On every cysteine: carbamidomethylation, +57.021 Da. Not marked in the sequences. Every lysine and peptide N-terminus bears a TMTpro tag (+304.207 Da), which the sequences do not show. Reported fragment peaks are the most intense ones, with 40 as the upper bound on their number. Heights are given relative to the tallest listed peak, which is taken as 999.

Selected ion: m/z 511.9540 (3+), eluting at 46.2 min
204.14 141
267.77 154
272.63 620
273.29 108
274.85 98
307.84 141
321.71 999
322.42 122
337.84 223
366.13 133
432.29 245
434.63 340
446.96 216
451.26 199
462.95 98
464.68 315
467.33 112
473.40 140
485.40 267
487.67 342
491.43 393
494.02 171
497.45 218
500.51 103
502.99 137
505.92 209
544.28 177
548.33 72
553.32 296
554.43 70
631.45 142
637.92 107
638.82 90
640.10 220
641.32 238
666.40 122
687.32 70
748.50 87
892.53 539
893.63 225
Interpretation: RT(ph)PELPLAPR
Estimated confidence: strong, 95%
Calculated monoisotopic mass: 1532.8401 Da
Intensity explained: 39%
Bond coverage: 3 of 9
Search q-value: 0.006
From protein: Nuclear receptor corepressor 2 (Ncor2, Q9WU42)
Protein positions: 1405-1414
Organism: Mus musculus
Precursor neutral mass: 1532.840 Da
Order taken from the database: R1-T2, P3-E4, P6-R10
Marked peaks:
204.14 141 ?
267.77 154 ?
272.63 620 b2-H3PO4++
273.29 108 ?
274.85 98 ?
307.84 141 ?
321.71 999 ?
322.42 122 ?
337.84 223 ?
366.13 133 ?
432.29 245 ?
434.63 340 b4++
446.96 216 y8++
451.26 199 ?
462.95 98 ?
464.68 315 ?
467.33 112 ?
473.40 140 ?
485.40 267 ?
487.67 342 ?
491.43 393 b5++
494.02 171 ?
497.45 218 ?
500.51 103 ?
502.99 137 ?
505.92 209 ?
544.28 177 b2-H3PO4
548.33 72 ?
553.32 296 y5
554.43 70 y5 isotope
631.45 142 b9-H3PO4++
637.92 107 ?
638.82 90 ?
640.10 220 ?
641.32 238 b3-H3PO4
666.40 122 y6
687.32 70 ?
748.50 87 ?
892.53 539 y8
893.63 225 y8 isotope

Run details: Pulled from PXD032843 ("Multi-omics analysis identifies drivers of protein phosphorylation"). Species: Mus musculus. Conditions of this sample: strain: Collaborative Cross strains (mixed in multiplex); material: kidney; treatment: fasted 6 hours; extract: Fe-NTA phosphopeptide enrichment; multiplexed samples: male and female mice of 58 Collaborative Cross strains plus pooled reference. Protein digestion was performed with trypsin. How were the ions fragmented? By CID. Low-resolution MS/MS; allow 0.5 m/z on fragment masses.